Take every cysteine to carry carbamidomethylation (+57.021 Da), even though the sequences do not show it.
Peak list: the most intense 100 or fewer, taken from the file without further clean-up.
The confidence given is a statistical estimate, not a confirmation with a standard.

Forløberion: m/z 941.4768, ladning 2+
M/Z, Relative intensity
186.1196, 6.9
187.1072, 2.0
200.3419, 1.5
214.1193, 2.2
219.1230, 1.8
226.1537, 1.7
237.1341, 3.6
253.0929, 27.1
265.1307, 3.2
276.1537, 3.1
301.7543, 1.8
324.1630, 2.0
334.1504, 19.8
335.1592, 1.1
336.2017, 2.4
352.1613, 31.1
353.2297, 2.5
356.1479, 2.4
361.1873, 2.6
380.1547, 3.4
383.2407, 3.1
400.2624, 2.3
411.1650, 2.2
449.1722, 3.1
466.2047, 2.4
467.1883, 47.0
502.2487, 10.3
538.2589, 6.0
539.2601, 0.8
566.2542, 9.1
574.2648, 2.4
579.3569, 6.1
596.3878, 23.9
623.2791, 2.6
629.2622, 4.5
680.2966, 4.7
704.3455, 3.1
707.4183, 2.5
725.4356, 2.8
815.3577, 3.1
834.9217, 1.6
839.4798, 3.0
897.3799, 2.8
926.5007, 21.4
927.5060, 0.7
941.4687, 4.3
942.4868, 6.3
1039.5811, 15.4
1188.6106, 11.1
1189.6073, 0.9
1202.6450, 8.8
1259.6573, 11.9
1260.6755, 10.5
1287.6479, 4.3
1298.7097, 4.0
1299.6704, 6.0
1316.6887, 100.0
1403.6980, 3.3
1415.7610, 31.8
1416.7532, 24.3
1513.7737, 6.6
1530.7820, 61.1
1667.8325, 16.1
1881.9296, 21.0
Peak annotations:
400.2624 y3
596.3878 y5
725.4356 y6
839.4798 y7
926.5007 y8
1039.5811 y9
1202.6450 y10
1259.6573 y11
1316.6887 y12
1415.7610 y13
1530.7820 y14
1667.8325 y15
352.1613 b3
467.1883 b4
566.2542 b5
623.2791 b6
680.2966 b7
226.1537 y2-H2O
383.2407 y3-NH3
579.3569 y5-NH3
707.4183 y6-H2O
1298.7097 y12-H2O
1299.6704 y12-NH3
1513.7737 y14-NH3
334.1504 b3-H2O
449.1722 b4-H2O
187.1072 a2
324.1630 a3
538.2589 a5
941.4687 prec²⁺
1881.9296 prec
214.1193 VGG internal
237.1341 VH internal
253.0929 HD internal
353.2297 PVR internal
539.2601 a5 13C
927.5060 y8 13C
1416.7532 y13 13C
Putative peptide: DVHDVGGYLSNEPVRPK
Certainty: 99%
Runners-up: none found
Mass error: +0.5 ppm | Explained intensity: 85% | Protein: Peptidase M24 domain-containing protein (g.21673, A0A1B6EZL9) | Order not fixed by the main ion series: D1-V2, P13-V14, R15-K17

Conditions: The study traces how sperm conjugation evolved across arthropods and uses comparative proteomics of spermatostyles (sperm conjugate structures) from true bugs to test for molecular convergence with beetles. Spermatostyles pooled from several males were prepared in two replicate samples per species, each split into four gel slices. Digestion protease: trypsin. Data were collected on Orbitrap Fusion Lumos.